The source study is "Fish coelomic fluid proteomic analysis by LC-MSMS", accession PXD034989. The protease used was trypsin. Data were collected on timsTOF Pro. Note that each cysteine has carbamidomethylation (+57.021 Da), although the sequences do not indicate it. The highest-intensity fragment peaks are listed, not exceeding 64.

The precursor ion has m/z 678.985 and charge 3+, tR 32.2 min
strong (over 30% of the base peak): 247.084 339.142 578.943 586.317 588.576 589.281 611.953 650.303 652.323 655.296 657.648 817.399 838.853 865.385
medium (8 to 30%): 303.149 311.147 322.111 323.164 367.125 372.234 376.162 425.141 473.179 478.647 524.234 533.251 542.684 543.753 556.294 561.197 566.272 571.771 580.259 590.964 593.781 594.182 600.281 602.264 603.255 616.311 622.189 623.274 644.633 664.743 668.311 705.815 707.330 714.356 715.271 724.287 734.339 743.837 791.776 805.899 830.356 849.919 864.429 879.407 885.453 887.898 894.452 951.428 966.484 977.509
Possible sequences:
  SNHPIMVDGHDVM(+15.99)PEVNK | strong
PTMs: oxidation on M13 | Molecular formula: C85H135N25O29S2 | Theoretical neutral mass: 2033.9299 Da | Intensity explained: 20% | Order not fixed by the main ion series: S1-H3, P4-I5, M6-G9, H10-D11, V12-M13, P14-V16, N17-K18
Ion assignments:
m/z 586.317: y5
m/z 743.837: y13(2+)
m/z 566.272: y15(3+)
m/z 339.142: b3
m/z 951.428: b9
m/z 602.264: b11(2+)
m/z 887.898: b16(2+)
m/z 322.111: b3-NH3
m/z 311.147: a3
m/z 657.648: prec-CH4SO(3+)